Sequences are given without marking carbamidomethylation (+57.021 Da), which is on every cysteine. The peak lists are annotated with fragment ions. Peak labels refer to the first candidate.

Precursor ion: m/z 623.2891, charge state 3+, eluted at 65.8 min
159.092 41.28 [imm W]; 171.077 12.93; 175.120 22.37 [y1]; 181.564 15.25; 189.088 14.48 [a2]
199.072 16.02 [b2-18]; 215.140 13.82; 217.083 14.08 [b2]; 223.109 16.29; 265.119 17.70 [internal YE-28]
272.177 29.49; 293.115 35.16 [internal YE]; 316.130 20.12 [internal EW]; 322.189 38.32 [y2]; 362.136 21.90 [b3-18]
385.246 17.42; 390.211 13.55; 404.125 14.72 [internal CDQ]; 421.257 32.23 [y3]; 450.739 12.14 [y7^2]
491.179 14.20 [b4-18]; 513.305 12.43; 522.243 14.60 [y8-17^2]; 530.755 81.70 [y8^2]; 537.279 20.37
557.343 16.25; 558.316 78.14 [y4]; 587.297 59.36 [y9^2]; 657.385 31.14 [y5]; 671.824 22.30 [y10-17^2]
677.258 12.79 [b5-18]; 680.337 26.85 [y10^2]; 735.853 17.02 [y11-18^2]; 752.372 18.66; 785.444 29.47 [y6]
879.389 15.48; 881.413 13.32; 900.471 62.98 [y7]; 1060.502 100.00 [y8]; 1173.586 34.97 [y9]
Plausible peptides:
* ESYEWLCDQVHVFR [confident, 99%]
Modifications: only the fixed ones | Calculated monoisotopic mass: 1866.8359 Da | Share of listed intensity explained: 80% | Bonds covered: 11 of 13 | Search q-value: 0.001 | Organism: Saccharomyces cerevisiae | Measured neutral mass: 1866.845 Da | Order not shown by the fragments: E1-S2, Y3-E4

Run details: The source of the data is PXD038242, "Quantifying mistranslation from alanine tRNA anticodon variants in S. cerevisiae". Species of origin: Saccharomyces cerevisiae. Recorded for this sample: material: cells; medium: medium lacking leucine and uracil. Protease: trypsin. Recorded with HCD fragmentation (instrument: Orbitrap Eclipse).